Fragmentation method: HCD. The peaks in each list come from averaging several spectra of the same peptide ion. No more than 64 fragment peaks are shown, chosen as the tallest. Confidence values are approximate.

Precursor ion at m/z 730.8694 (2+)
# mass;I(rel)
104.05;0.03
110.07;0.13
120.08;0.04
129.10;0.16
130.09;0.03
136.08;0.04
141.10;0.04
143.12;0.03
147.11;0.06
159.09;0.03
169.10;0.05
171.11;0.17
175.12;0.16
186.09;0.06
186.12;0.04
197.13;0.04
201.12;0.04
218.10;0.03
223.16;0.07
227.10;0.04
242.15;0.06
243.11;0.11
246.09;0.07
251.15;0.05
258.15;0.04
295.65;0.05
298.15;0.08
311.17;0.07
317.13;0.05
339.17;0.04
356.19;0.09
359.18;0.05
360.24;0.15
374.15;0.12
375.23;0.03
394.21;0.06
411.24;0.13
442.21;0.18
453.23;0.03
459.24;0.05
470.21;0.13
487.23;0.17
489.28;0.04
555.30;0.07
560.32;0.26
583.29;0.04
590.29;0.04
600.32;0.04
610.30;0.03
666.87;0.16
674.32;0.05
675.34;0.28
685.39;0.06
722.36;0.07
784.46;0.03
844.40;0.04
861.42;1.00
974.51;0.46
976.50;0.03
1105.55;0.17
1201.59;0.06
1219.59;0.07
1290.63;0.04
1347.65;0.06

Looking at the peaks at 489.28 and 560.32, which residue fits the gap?
Delta = 71.04; match: alanine (A) (residue mass 71.04).

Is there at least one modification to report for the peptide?
Modifications to report: none.

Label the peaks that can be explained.
ion	m/z
y3 +KRG	360.24
y4 +E	489.28
y5 +A	560.32
y6 +D	675.34
y7 +W	861.42
y8 +I	974.51
y9 +M	1105.55
y10 +N	1219.59
y10^2	610.30
y11 +A	1290.63
y12 +G	1347.65
y12^2	674.32
b2 +IG	171.11
b3 +A	242.15
b4 +N	356.19
b5 +M	487.23
b6 +I	600.32
y7-NH3	844.40
y10-H2O	1201.59
b4-NH3	339.17
b5-NH3	470.21
b6-NH3	583.29
a2	143.12
a5	459.24
parent-NH3^2	722.36
AN internal	186.09
NM-CO internal	218.10
GAN internal	243.11
NM internal	246.09
EK internal	258.15
ANM internal	317.13
NMI internal	359.18
GANM internal	374.15
immonium M	104.05
immonium W	159.09

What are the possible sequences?
IGANMIWDAEKRG
Estimated confidence: 99%
Also possible: none

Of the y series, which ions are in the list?
y3, y4, y5, y6, y7, y8, y9, y10, y11 and y12.

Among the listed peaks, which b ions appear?
b2, b3, b4, b5 and b6.